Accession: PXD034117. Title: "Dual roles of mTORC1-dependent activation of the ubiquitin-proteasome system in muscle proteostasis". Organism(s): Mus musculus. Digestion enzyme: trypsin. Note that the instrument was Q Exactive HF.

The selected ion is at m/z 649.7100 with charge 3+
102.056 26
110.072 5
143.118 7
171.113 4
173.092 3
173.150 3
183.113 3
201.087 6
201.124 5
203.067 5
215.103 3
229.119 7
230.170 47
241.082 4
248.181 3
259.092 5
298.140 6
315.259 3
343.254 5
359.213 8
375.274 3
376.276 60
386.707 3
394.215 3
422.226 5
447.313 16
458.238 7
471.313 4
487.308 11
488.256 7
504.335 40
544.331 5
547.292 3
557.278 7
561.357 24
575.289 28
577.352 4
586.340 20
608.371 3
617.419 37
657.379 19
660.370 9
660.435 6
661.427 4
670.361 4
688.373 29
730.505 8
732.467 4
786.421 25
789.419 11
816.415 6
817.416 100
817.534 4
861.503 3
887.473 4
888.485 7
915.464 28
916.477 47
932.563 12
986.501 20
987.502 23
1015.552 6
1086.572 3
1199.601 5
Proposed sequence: [TMT6plex]-EESLEVVN[Deamidated]SILQK[TMT6plex]
Confidence: secure
Mods: a TMT 6/10/11-plex tag on the N-terminus, deamidation on N8 and a TMT 6/10/11-plex tag on K13 | Intensity explained: 63% | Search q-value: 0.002 | Species: Mus musculus | Residues whose order the peaks leave open: none
Identified fragments: 102.056: immonium E; 183.113: int(SL-H2O); 201.124: int(SL); 203.067: int(N[Deamidated]S); 215.103: int(VN[Deamidated]); 229.119: int(EV); 230.170: whole tag; 359.213: b1; 376.276: y1; 487.308: y2-NH3; 488.256: b2; 504.335: y2; 547.292: a3; 557.278: b3-H2O; 575.289: b3; 617.419: y3; 670.361: b4-H2O; 688.373: b4; 730.505: y4; 789.419: a5; 817.416: b5; 817.534: y5; 888.485: a6; 916.477: b6; 932.563: y6; 1015.552: b7; 1199.601: b9-H2O